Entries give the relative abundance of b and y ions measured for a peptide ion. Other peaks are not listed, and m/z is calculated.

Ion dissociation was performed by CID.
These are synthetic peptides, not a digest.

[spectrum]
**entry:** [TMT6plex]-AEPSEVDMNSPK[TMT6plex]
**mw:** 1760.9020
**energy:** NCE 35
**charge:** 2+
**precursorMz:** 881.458
(301.207 12.0) <b1>
(376.276 14.0) <y1>
(430.250 60.0) <b2>
(473.328 59.0) <y2>
(527.303 2.0) <b3>
(560.361 17.0) <y3>
(614.335 4.0) <b4>
(666.837 2.0) <y10++>
(674.403 15.0) <y4>
(743.377 29.0) <b5>
(805.444 100.0) <y5>
(842.446 19.0) <b6>
(920.471 24.0) <y6>
(957.473 98.0) <b7>
(1019.539 20.0) <y7>
(1088.513 12.0) <b8>
(1148.582 5.0) <y8>
(1202.556 25.0) <b9>
(1235.614 6.0) <y9>
(1289.588 29.0) <b10>
(1332.667 89.0) <y10>
(1386.641 2.0) <b11>
(1461.709 8.0) <y11>

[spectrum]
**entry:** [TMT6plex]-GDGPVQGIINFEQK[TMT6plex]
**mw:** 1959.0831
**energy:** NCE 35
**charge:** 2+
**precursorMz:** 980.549
(287.192 3.0) <b1>
(376.276 14.0) <y1>
(402.219 76.0) <b2>
(459.240 9.0) <b3>
(504.334 25.0) <y2>
(556.293 5.0) <b4>
(633.377 17.0) <y3>
(655.361 23.0) <b5>
(751.432 1.0) <y11++>
(779.943 3.0) <y12++>
(780.445 22.0) <y4>
(783.420 40.0) <b6>
(840.441 20.0) <b7>
(894.488 46.0) <y5>
(953.525 35.0) <b8>
(1007.572 39.0) <y6>
(1066.609 29.0) <b9>
(1120.656 9.0) <y7>
(1177.678 47.0) <y8>
(1180.652 16.0) <b10>
(1305.736 27.0) <y9>
(1327.721 12.0) <b11>
(1404.805 3.0) <y10>
(1456.763 27.0) <b12>
(1501.858 9.0) <y11>
(1558.879 100.0) <y12>
(1584.822 14.0) <b13>
(1673.906 4.0) <y13>

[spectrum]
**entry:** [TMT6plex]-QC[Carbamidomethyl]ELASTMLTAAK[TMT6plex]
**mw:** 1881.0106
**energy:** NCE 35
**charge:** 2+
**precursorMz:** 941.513
(358.229 17.0) <b1>
(376.276 100.0) <y1>
(447.313 29.0) <y2>
(482.789 3.0) <y7++>
(518.350 42.0) <y3>
(561.823 4.0) <y9++>
(618.365 10.0) <y10++>
(619.398 48.0) <y4>
(647.302 43.0) <b3>
(732.482 40.0) <y5>
(760.386 46.0) <b4>
(762.902 11.0) <y12++>
(831.423 56.0) <b5>
(863.522 57.0) <y6>
(918.455 70.0) <b6>
(964.570 25.0) <y7>
(1019.503 22.0) <b7>
(1051.602 56.0) <y8>
(1122.639 44.0) <y9>
(1150.543 20.0) <b8>
(1235.723 25.0) <y10>
(1263.627 29.0) <b9>
(1364.766 24.0) <y11>
(1435.712 8.0) <b11>
(1506.749 55.0) <b12>
(1524.796 26.0) <y12>

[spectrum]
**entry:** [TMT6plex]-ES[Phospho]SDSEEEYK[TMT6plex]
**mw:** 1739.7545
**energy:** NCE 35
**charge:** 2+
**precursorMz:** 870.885
(359.213 18.0) <b1>
(376.276 29.0) <y1>
(463.737 2.0) <y5++>
(526.211 10.0) <b2>
(539.339 40.0) <y2>
(564.767 3.0) <y7++>
(608.283 2.0) <y8++>
(613.243 5.0) <b3>
(668.382 24.0) <y3>
(691.782 4.0) <y9++>
(728.270 52.0) <b4>
(797.424 39.0) <y4>
(815.302 8.0) <b5>
(926.467 20.0) <y5>
(944.345 6.0) <b6>
(1013.499 100.0) <y6>
(1073.387 11.0) <b7>
(1128.526 13.0) <y7>
(1202.430 15.0) <b8>
(1215.558 51.0) <y8>
(1365.493 11.0) <b9>
(1382.556 7.0) <y9>

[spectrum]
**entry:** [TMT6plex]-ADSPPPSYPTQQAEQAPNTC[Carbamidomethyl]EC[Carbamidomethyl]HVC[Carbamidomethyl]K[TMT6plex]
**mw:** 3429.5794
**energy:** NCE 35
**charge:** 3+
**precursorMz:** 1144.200
(376.276 5.0) <y1>
(386.720 1.0) <y4++>
(416.234 23.0) <b2>
(466.736 3.0) <y5++>
(503.266 18.0) <b3>
(536.306 21.0) <y2>
(600.319 4.0) <b4>
(611.272 3.0) <y7++>
(635.375 13.0) <y3>
(661.796 8.0) <y8++>
(697.372 4.0) <b5>
(718.818 2.0) <y9++>
(767.344 61.0) <y10++>
(772.434 11.0) <y4>
(794.425 4.0) <b6>
(802.863 31.0) <y11++>
(866.892 3.0) <y12++>
(881.457 15.0) <b7>
(931.413 11.0) <y13++>
(932.464 12.0) <y5>
(966.932 7.0) <y14++>
(1030.961 4.0) <y15++>
(1044.520 76.0) <b8>
(1061.507 7.0) <y6>
(1094.990 6.0) <y16++>
(1194.041 34.0) <y18++>
(1221.538 7.0) <y7>
(1242.620 7.0) <b10>
(1275.572 7.0) <y19++>
(1319.088 2.0) <y20++>
(1322.585 7.0) <y8>
(1367.615 6.0) <y21++>
(1370.679 11.0) <b11>
(1398.613 8.0) <b23++>
(1416.141 23.0) <y22++>
(1436.628 7.0) <y9>
(1448.147 14.0) <b24++>
(1464.667 46.0) <y23++>
(1498.738 11.0) <b12>
(1508.183 49.0) <y24++>
(1528.163 9.0) <b25++>
(1533.681 100.0) <y10>
(1565.697 4.0) <y25++>
(1569.775 9.0) <b13>
(1604.718 17.0) <y11>
(1698.817 13.0) <b14>
(1732.777 6.0) <y12>
(1826.876 11.0) <b15>
(1861.819 4.0) <y13>
(1897.913 21.0) <b16>
(1932.856 3.0) <y14>

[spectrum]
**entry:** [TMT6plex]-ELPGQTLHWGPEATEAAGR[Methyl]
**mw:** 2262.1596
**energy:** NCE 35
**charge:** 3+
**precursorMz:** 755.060
(359.213 8.0) <b1>
(388.230 4.0) <y4>
(458.230 5.0) <y9++>
(472.297 17.0) <b2>
(517.273 3.0) <y5>
(553.314 58.0) <b8++>
(579.781 5.0) <y11++>
(618.321 8.0) <y6>
(626.371 4.0) <b4>
(646.353 44.0) <b9++>
(648.310 28.0) <y12++>
(674.864 69.0) <b10++>
(689.358 11.0) <y7>
(704.852 4.0) <y13++>
(723.391 7.0) <b11++>
(787.912 8.0) <b12++>
(818.400 2.0) <y8>
(819.405 2.0) <y15++>
(823.430 3.0) <b13++>
(855.477 17.0) <b6>
(873.954 2.0) <b14++>
(896.442 10.0) <y17++>
(915.453 46.0) <y9>
(938.476 7.0) <b15++>
(952.984 5.0) <y18++>
(968.561 62.0) <b7>
(972.474 100.0) <y10>
(973.994 56.0) <b16++>
(1009.513 5.0) <b17++>
(1038.023 5.0) <b18++>
(1105.620 10.0) <b8>
(1158.554 48.0) <y11>
(1295.613 6.0) <y12>

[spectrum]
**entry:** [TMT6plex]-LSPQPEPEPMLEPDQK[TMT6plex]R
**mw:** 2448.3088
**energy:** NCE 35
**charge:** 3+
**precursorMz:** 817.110
(330.721 14.0) <y3++>
(343.254 12.0) <b1>
(430.286 16.0) <b2>
(436.761 13.0) <y5++>
(501.283 2.0) <y6++>
(557.825 4.0) <y7++>
(623.345 1.0) <y8++>
(655.398 20.0) <b4>
(660.435 8.0) <y3>
(671.871 59.0) <y9++>
(736.392 1.0) <y10++>
(752.450 2.0) <b5>
(775.462 4.0) <y4>
(784.919 100.0) <y11++>
(849.440 1.0) <y12++>
(872.515 14.0) <y5>
(881.493 26.0) <b6>
(897.966 28.0) <y13++>
(961.996 1.0) <y14++>
(1001.558 5.0) <y6>
(1010.522 24.0) <y15++>
(1054.038 18.0) <y16++>
(1107.588 18.0) <b8>
(1114.642 4.0) <y7>
(1138.106 12.0) <b16++>
(1245.682 1.0) <y8>
(1342.735 6.0) <y9>
(1568.830 5.0) <y11>
(1577.808 4.0) <b12>
(1789.888 2.0) <b14>
(1794.926 1.0) <y13>

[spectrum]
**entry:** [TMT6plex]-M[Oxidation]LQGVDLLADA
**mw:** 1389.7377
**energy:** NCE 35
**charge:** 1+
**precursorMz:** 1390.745
(490.290 2.0) <b2>
(618.348 9.0) <b3>
(675.370 5.0) <b4>
(774.438 15.0) <b5>
(889.465 51.0) <b6>
(901.463 1.0) <y9>
(1002.549 37.0) <b7>
(1014.547 3.0) <y10>
(1115.633 65.0) <b8>
(1186.670 45.0) <b9>
(1301.697 100.0) <b10>

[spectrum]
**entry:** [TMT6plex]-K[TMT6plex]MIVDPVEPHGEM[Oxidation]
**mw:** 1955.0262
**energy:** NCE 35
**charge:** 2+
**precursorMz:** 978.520
(489.176 3.0) <y4>
(586.229 22.0) <y5>
(587.428 8.0) <b1>
(685.910 6.0) <b8++>
(715.272 3.0) <y6>
(718.469 3.0) <b2>
(734.436 2.0) <b9++>
(802.965 12.0) <b10++>
(814.340 2.0) <y7>
(831.553 11.0) <b3>
(895.997 20.0) <b12++>
(911.393 42.0) <y8>
(930.621 10.0) <b4>
(1026.420 3.0) <y9>
(1045.648 100.0) <b5>
(1241.769 9.0) <b7>
(1369.613 4.0) <y12>
(1370.812 42.0) <b8>

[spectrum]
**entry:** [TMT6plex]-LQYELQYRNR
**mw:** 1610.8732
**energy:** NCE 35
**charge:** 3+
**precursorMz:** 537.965
(175.119 5.0) <y1>
(289.162 5.0) <y2>
(304.667 3.0) <y4++>
(343.254 9.0) <b1>
(368.696 3.0) <y5++>
(425.238 100.0) <y6++>
(471.313 32.0) <b2>
(489.759 2.0) <y7++>
(571.291 4.0) <y8++>
(608.326 5.0) <y4>
(634.376 23.0) <b3>
(635.320 19.0) <y9++>
(662.367 16.0) <b8++>
(719.388 89.0) <b9++>
(736.385 5.0) <y5>
(763.419 68.0) <b4>
(849.469 2.0) <y6>
(876.503 10.0) <b5>
(1004.561 4.0) <b6>

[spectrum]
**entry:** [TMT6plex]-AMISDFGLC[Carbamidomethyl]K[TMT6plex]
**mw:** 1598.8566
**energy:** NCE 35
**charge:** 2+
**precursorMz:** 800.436
(301.207 18.0) <b1>
(376.276 14.0) <y1>
(432.248 32.0) <b2>
(536.306 20.0) <y2>
(545.332 26.0) <b3>
(584.815 1.0) <y8++>
(632.364 9.0) <b4>
(649.390 8.0) <y3>
(650.336 4.0) <y9++>
(706.412 22.0) <y4>
(747.391 99.0) <b5>
(853.480 100.0) <y5>
(894.459 13.0) <b6>
(951.481 14.0) <b7>
(968.507 16.0) <y6>
(1055.539 52.0) <y7>
(1064.565 16.0) <b8>
(1168.623 21.0) <y8>
(1224.595 10.0) <b9>
(1299.664 16.0) <y9>

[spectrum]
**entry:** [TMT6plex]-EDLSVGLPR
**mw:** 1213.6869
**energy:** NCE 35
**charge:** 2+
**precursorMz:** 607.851
(175.119 2.0) <y1>
(272.172 9.0) <y2>
(359.213 13.0) <b1>
(385.256 3.0) <y3>
(442.277 9.0) <y4>
(474.240 100.0) <b2>
(541.346 6.0) <y5>
(587.324 15.0) <b3>
(628.378 13.0) <y6>
(674.356 16.0) <b4>
(741.462 98.0) <y7>
(773.424 9.0) <b5>
(830.446 42.0) <b6>
(856.489 20.0) <y8>
(943.530 49.0) <b7>
(1040.583 5.0) <b8>

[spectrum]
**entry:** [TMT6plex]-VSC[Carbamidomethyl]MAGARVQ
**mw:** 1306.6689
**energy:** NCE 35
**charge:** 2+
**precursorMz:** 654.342
(246.145 3.0) <y2>
(301.174 12.0) <y6++>
(329.239 22.0) <b1>
(402.246 3.0) <y3>
(416.271 10.0) <b2>
(446.710 4.0) <y8++>
(473.283 3.0) <y4>
(490.226 4.0) <y9++>
(530.305 12.0) <y5>
(531.773 100.0) <b8++>
(576.301 16.0) <b3>
(581.307 76.0) <b9++>
(601.342 14.0) <y6>
(707.342 17.0) <b4>
(732.382 10.0) <y7>
(778.379 23.0) <b5>
(835.400 14.0) <b6>
(892.413 14.0) <y8>
(906.438 15.0) <b7>
(979.445 59.0) <y9>
(1062.539 3.0) <b8>
(1161.607 4.0) <b9>

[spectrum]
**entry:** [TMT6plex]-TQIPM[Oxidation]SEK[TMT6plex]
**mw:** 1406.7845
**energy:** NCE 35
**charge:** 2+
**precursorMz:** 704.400
(331.218 10.0) <b1>
(376.276 23.0) <y1>
(418.723 3.0) <y5++>
(459.276 36.0) <b2>
(505.318 4.0) <y2>
(572.361 100.0) <b3>
(592.350 7.0) <y3>
(669.413 3.0) <b4>
(739.386 1.0) <y4>
(816.449 2.0) <b5>
(836.439 79.0) <y5>
(903.481 2.0) <b6>
(949.523 9.0) <y6>
(1032.523 12.0) <b7>
(1077.581 6.0) <y7>